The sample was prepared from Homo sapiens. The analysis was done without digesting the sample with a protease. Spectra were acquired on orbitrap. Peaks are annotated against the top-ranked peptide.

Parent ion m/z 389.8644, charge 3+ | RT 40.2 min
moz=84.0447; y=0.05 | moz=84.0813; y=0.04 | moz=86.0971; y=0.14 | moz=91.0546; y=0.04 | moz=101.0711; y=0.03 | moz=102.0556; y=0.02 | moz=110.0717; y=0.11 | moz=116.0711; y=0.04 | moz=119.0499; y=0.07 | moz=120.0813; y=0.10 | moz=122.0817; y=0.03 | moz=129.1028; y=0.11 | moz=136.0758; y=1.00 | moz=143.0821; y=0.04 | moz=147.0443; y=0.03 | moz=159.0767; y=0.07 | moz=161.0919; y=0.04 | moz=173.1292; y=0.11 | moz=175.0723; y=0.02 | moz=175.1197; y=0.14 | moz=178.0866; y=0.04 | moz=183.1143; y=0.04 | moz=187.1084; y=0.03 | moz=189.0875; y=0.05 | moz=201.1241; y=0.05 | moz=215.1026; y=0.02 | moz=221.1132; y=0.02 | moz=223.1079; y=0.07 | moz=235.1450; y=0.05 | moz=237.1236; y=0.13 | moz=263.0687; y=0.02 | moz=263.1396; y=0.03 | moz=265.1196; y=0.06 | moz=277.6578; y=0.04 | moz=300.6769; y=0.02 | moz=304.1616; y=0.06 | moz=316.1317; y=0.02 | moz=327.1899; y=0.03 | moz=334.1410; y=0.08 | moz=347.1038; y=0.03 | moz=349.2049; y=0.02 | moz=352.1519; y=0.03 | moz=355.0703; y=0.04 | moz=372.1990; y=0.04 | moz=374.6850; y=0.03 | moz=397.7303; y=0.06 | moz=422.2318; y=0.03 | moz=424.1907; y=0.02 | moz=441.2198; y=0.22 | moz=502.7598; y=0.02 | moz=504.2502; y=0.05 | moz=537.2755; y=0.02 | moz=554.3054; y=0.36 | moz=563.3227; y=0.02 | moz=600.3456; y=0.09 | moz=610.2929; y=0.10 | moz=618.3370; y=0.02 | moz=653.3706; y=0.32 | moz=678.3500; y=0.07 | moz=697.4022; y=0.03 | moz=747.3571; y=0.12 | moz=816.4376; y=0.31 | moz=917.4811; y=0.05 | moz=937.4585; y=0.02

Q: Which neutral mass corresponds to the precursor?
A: Applying (m/z − 1.00728) × 3 yields 1166.571 Da.

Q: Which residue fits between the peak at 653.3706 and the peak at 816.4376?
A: A gap of 163.0670 fits tyrosine (Y), residue mass 163.0633.

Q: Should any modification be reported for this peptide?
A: None.

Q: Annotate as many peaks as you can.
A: y1 175.1197, y2 304.1616, y3 441.2198, y3²⁺ 221.1132, y4 554.3054, y4²⁺ 277.6578, y5 653.3706, y5²⁺ 327.1899, y6 816.4376, y7 917.4811, y8²⁺ 502.7598, b3 352.1519, y3-NH3 424.1907, y4-NH3 537.2755, b3-H2O 334.1410, a2 223.1079, internal ST-CO 161.0919, internal ST 189.0875, internal YV-CO 235.1450, internal TY-CO 237.1236, internal YV 263.1396, internal TY 265.1196, immonium E-H2O 84.0447, immonium L/I 86.0971, immonium E 102.0556, immonium H 110.0717, immonium Y 136.0758

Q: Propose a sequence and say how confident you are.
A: YSTYVLHER - secure